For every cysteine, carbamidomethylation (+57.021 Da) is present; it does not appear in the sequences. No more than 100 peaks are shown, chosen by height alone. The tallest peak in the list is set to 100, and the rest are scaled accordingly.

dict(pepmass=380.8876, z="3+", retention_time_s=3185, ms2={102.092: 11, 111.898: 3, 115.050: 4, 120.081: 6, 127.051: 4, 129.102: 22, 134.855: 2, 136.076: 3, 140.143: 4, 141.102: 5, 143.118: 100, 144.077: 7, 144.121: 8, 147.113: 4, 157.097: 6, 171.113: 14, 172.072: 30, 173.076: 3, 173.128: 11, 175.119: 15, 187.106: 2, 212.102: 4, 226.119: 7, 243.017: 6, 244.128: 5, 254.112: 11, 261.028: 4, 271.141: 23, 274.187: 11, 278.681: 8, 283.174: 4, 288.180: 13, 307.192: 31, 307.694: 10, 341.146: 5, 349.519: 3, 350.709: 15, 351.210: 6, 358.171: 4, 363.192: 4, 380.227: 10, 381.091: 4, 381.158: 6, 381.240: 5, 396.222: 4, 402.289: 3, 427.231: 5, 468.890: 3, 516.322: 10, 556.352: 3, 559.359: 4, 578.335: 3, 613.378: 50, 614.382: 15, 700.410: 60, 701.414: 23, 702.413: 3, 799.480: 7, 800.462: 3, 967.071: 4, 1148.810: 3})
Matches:
* GINGVSPK(+114.04)VR 0.99
Elemental formula: C48H85N17O15 | Theoretical neutral mass: 1139.6411 Da | Mass error: -0.1 ppm | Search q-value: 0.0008 | Protein match: Large ribosomal subunit protein uL30 (RPL7, P18124) | Protein positions: 97-106 | Measured neutral mass: 1139.641 Da
Identified fragments: 129.102 is internal-GV-CO, 143.118 is a2, 144.077 is internal-NG-CO, 144.121 is a2 13C, 157.097 is internal-GV, 171.113 is b2, 172.072 is internal-NG, 173.076 is internal-NG 13C, 175.119 is y1, 187.106 is internal-VS, 226.119 is internal-GVS-H2O, 244.128 is internal-GVS, 271.141 is internal-NGV, 274.187 is y2, 307.192 is y4(2+), 307.694 is y4(2+) 13C, 350.709 is y5(2+), 351.210 is y5(2+) 13C, 358.171 is internal-NGVS, 427.231 is internal-SPK(+114.04), 516.322 is y3, 613.378 is y4, 614.382 is y4 13C, 700.410 is y5, 701.414 is y5 13C, 702.413 is y5 13C2, 799.480 is y6

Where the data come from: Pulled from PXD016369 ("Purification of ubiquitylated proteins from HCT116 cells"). The material is from Homo sapiens. Urea lysis with bortezomib; ubiquitylated proteins captured with biotinylated TR-TUBE and streptavidin beads, trypsin digestion, K-ε-GG antibody enrichment of di-Gly peptides, SDB/GC desalting; label-free LC-MS/MS on Q Exactive. Sample conditions: strain: HCT116; material: cells; health: colon carcinoma; treatment: untreated; dose: 0 M; time: 0 min; extract: di-Gly peptide enrichment of TUBE-captured ubiquitylated proteins. The enzyme used for digestion was trypsin. Instrument for these spectra: Q Exactive.